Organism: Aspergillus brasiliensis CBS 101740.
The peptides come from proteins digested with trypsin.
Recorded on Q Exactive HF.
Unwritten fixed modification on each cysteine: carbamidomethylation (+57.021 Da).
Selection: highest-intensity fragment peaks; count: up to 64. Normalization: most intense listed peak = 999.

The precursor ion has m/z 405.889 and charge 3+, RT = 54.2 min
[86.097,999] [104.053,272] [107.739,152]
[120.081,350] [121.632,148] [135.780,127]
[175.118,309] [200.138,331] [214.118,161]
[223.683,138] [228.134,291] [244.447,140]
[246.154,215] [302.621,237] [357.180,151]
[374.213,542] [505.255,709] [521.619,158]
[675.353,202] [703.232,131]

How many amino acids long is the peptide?
11 residues in total.

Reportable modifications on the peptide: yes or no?
The answer is no.

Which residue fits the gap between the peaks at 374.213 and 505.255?
Measured gap 131.042 versus residue mass 131.040: a match to methionine (M).

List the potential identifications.
#1 NIEALGIMQAR (confidence 99%)

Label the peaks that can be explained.
imm(L/I) 86.097, imm(M) 104.053, y1 175.118, a2 200.138, b2 228.134, y2 246.154, b3 357.180, y3 374.213, y4 505.255, y6 675.353

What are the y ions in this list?
y1, y2, y3, y4 and y6.

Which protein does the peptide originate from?
linoleate 8R-lipoxygenase (ASPBRDRAFT_127895, A0A1L9UH05), residues 472 to 482.

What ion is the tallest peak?
Ion: imm(L/I). m/z: 86.097. Corresponds to the immonium ion of leucine or isoleucine.